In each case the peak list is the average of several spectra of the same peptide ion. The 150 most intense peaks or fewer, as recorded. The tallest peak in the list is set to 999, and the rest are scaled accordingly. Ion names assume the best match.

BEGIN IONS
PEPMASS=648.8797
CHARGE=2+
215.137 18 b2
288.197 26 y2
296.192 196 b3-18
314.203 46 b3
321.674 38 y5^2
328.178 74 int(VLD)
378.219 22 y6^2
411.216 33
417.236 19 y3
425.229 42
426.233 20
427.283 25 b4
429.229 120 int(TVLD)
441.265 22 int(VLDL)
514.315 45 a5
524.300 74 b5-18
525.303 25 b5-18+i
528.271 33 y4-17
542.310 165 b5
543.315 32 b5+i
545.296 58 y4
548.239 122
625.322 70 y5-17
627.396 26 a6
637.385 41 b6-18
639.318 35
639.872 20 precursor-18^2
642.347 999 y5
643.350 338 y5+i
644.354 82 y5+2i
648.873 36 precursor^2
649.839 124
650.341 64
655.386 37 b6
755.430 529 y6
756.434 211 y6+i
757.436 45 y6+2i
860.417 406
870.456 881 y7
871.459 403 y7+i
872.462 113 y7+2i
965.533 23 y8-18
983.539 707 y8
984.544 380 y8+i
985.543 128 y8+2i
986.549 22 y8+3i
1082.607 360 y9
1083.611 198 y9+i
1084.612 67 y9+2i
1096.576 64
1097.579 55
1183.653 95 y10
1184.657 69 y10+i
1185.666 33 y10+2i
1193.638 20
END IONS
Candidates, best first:
1) ITVLDLPQEIR	0.99
Modifications: none
Monoisotopic mass: 1295.7449 Da
Bond coverage: 9 of 10
Order taken from the database: I10-R11

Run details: The analysed material came from Zea mays. Tandem mass spectra were obtained by CID.